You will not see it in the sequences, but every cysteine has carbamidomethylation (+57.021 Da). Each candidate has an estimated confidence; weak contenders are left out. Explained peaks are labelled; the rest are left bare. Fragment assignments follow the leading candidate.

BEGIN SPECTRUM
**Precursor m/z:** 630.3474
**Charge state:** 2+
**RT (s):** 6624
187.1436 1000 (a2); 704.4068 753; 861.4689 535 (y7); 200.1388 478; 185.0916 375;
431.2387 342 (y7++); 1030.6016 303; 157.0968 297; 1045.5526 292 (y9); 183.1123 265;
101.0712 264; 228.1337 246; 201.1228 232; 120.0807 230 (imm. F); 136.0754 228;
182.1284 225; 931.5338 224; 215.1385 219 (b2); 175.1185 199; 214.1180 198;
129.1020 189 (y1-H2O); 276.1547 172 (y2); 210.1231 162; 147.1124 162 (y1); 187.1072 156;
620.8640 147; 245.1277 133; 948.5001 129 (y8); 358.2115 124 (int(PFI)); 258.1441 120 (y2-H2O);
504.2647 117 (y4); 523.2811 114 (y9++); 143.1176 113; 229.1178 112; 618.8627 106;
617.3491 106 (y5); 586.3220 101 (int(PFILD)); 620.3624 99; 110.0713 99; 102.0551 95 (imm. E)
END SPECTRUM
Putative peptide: TLPSPFILDEK
Posterior probability: 99%
Mods: none
Chemical formula: C59H94N12O18
Calculated mass: 1258.6809 Da
Bond coverage: 7 of 10
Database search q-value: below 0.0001
Species: Sparus aurata
Order not fixed by the main ion series: T1-L2, P5-F6, L8-D9

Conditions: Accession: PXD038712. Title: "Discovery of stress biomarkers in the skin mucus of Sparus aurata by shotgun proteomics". Organism: Sparus aurata. Experimental condition: material: skin mucus; treatment: hypoxia. The proteins were cleaved with trypsin. Instrument = Q Exactive.